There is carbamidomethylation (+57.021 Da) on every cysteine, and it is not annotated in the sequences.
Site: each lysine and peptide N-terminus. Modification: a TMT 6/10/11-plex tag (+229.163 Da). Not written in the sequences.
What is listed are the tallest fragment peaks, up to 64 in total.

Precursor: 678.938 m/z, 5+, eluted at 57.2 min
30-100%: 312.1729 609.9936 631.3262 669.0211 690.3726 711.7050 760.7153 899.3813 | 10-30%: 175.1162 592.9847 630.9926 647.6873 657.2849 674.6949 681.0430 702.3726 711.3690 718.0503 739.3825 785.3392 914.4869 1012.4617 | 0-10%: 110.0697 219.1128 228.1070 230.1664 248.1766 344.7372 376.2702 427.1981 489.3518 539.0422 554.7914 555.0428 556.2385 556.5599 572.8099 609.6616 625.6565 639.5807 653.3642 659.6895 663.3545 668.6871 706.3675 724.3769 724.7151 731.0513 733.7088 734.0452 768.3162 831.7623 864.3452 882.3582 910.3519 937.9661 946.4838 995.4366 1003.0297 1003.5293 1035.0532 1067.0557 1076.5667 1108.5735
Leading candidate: KEM(+15.99)ASGVNTRIDDLQM(+15.99)VLNQTEDHR (firm)
PTMs: oxidation on M3 and oxidation on M16 | Theoretical neutral mass: 3389.7073 Da | Matched intensity: 57% | Backbone bonds with an ion: 13 of 24 | Protein match: V-type proton ATPase 116 kDa subunit a 1 (Atp6v0a1, Q9Z1G4) | Residues: 262-286 | Taxon: Mus musculus | Precursor neutral mass: 3389.654 Da | Order taken from the database: K1-D12
Peak labels: {"631.3262": "b13+++", "711.7050": "b15+++", "312.1729": "y2", "669.0211": "b14+++", "899.3813": "y7", "760.7153": "b16+++", "657.2849": "y5", "175.1162": "y1", "1012.4617": "y8", "785.3392": "y6", "592.9847": "b12+++", "1003.5293": "b14++ iso1", "556.2385": "y4", "882.3582": "y7-NH3", "768.3162": "y6-NH3", "995.4366": "y8-NH3", "1067.0557": "b15++", "110.0697": "immonium H", "230.1664": "tag ion", "1003.0297": "b14++", "427.1981": "y3", "946.4838": "b13++", "937.9661": "b13-NH3++"}

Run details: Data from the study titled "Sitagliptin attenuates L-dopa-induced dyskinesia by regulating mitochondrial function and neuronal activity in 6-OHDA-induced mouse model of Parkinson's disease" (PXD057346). Derived from Mus musculus. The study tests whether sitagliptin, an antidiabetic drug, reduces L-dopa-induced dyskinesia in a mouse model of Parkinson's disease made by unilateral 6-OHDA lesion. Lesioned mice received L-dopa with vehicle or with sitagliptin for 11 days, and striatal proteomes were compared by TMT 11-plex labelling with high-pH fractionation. Peptides were generated by digestion with trypsin. MS/MS on Orbitrap Exploris 240, fragmentation by HCD.